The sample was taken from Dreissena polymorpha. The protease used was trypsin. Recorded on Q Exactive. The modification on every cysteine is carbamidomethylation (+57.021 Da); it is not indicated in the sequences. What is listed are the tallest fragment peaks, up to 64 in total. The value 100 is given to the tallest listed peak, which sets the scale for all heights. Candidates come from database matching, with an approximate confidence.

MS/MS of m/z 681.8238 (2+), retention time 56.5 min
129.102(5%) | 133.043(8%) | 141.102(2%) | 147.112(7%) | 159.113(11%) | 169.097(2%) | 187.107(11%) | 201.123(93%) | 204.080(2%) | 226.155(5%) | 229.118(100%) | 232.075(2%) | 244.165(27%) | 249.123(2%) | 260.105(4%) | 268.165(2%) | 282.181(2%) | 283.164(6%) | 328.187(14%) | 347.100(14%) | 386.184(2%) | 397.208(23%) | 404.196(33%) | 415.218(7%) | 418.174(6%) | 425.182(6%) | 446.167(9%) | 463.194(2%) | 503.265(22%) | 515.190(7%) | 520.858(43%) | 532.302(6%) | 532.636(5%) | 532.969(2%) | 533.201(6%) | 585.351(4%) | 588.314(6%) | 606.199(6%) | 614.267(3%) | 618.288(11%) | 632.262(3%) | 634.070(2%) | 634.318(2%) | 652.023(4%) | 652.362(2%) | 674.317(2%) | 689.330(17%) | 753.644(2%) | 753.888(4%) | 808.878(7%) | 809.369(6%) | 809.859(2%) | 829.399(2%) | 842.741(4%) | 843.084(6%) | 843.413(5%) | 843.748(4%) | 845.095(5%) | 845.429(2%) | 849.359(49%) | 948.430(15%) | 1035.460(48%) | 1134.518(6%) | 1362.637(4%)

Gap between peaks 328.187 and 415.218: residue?
The difference is 87.031, which corresponds to serine (S), residue mass 87.032.

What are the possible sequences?
1) DLVSVCADVCPK, secure

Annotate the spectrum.
ion	m/z
y1	147.112
y2	244.165
y3	404.196
y4	503.265
y5	618.288
y6	689.330
y7	849.359
y7^2	425.182
y8	948.430
y9	1035.460
y10	1134.518
b2	229.118
b3	328.187
b4	415.218
b6	674.317
y1-H2O	129.102
y2-H2O	226.155
y3-H2O	386.184
b4-H2O	397.208
a2	201.123
precursor	1362.637
int VS-CO	159.113
int VS-H2O	169.097
int VS	187.107
int CA-CO	204.080
int CA	232.075
int VC	260.105
int CAD	347.100
int SVCA	418.174
int VCAD	446.167
imm. C(cam)	133.043

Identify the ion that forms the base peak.
m/z 229.118 is b2: the first 2 residues (DL), charge 1+.

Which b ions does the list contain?
b2, b3, b4 and b6.

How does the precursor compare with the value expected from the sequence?
Taking 681.8232 as the calculated m/z, the error equals +0.8 ppm.